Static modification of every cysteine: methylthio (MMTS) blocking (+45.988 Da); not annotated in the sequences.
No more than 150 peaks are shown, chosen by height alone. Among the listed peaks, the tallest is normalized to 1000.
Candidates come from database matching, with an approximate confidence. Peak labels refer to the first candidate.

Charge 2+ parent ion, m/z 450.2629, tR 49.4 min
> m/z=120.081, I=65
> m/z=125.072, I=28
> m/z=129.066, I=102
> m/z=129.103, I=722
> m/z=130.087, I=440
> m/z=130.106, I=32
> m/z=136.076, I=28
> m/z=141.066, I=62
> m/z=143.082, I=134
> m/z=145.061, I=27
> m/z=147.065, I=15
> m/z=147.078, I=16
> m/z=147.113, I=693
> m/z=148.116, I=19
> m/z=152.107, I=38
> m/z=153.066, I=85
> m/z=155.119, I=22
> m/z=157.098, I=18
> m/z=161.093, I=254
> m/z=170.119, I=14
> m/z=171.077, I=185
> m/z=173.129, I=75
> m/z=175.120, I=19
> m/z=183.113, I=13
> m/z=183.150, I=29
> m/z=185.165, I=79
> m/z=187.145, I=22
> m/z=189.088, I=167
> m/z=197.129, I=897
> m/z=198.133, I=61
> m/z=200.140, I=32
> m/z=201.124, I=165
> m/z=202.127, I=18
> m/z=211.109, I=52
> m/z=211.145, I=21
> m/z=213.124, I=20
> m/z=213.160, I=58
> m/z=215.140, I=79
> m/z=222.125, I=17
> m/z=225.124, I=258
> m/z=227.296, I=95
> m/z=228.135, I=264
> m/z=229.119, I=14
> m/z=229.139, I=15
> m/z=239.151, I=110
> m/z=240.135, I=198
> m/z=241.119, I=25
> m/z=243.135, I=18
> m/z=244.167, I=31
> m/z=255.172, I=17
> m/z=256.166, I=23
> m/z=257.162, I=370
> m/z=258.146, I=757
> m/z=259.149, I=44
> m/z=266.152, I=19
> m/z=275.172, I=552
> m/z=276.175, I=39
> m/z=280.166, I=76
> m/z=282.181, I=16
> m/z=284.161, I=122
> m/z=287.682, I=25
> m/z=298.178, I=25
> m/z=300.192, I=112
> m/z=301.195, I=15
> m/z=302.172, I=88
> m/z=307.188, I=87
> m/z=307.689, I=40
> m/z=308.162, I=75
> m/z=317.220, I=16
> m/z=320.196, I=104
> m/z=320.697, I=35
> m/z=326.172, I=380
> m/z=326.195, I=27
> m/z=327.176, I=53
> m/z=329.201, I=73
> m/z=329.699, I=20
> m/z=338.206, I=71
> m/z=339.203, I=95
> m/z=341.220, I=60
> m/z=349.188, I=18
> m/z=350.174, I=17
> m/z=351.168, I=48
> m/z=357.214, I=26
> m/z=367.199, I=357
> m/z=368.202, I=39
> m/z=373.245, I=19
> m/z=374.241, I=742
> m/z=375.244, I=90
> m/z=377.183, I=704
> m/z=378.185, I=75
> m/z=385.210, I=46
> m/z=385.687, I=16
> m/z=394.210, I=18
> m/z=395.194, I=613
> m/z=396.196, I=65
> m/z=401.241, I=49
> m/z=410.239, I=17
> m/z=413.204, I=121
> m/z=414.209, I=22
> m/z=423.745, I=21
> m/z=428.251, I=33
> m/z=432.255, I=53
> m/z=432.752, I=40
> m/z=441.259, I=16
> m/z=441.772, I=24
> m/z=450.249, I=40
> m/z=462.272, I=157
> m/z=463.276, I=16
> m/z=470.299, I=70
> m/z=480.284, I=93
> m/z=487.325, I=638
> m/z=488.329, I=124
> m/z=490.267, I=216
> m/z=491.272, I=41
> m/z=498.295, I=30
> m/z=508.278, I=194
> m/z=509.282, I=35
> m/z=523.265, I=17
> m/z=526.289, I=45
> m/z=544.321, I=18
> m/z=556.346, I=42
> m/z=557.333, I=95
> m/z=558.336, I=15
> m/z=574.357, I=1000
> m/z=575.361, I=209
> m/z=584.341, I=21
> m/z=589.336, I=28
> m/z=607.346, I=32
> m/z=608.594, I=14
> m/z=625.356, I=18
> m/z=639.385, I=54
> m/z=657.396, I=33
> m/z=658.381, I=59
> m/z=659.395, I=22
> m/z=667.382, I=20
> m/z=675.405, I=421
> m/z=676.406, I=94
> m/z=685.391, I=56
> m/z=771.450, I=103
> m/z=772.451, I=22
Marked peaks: y1-H2O = 129.103; y1-NH3 = 130.087; y1-H2O isotope = 130.106; y1 = 147.113; y1 isotope = 148.116; internal TS-CO = 161.093; internal TS-H2O = 171.077; internal SL-CO = 173.129; internal SL-H2O = 183.113; internal LV-CO = 185.165; internal LT-CO = 187.145; internal TS = 189.088; a2 = 197.129; a2 isotope = 198.133; internal VQ-CO = 200.140; internal SL = 201.124; internal SL isotope = 202.127; internal LV = 213.160; internal LT = 215.140; b2 = 225.124; internal VQ = 228.135; internal VQ isotope = 229.139; y4++ = 244.167; y2-H2O = 257.162; y2-NH3 = 258.146; y2-NH3 isotope = 259.149; y2 = 275.172; y2 isotope = 276.175; internal SLV-H2O = 282.181; internal LTS-H2O = 284.161; y5++ = 287.682; a3 = 298.178; internal SLV = 300.192; internal SLV isotope = 301.195; internal LTS = 302.172; b3-H2O = 308.162; b3 = 326.172; b3 isotope = 327.176; y6-H2O++ = 329.201; y6++ = 338.206; internal LVQ = 341.220; y3-NH3 = 357.214; y3 = 374.241; y3 isotope = 375.244; a4 = 385.210; b4-H2O = 395.194; b4-H2O isotope = 396.196; internal TSLV = 401.241; b4 = 413.204; b4 isotope = 414.209; internal SLVQ = 428.251; parent-H2O++ = 441.259; y4-NH3 = 470.299; y4 = 487.325; y4 isotope = 488.329; a5 = 498.295; b5-H2O = 508.278; b5-H2O isotope = 509.282; b5 = 526.289; y5-H2O = 556.346; y5-NH3 = 557.333; y5-NH3 isotope = 558.336; y5 = 574.357; y5 isotope = 575.361; b6-H2O = 607.346; b6 = 625.356; y6-H2O = 657.396; y6-NH3 = 658.381; y6 = 675.405; y6 isotope = 676.406
Candidate: (pyro)-ELTSLVQK
Probability correct: 75%
Observed mass: 898.511 Da

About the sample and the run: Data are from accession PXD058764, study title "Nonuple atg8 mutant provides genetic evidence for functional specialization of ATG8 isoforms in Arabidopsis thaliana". The sample originates from Arabidopsis thaliana. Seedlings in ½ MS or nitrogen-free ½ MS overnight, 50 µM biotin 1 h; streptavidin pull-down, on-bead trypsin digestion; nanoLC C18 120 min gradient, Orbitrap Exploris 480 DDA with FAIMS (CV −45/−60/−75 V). The sample: strain: Col-0; material: seedlings, 7-day-old; extract: streptavidin pull-down of biotinylated proteins, on-bead trypsin digest. Proteins were subjected to digestion with trypsin. The spectra come from Orbitrap Exploris 480, and fragmentation was by HCD.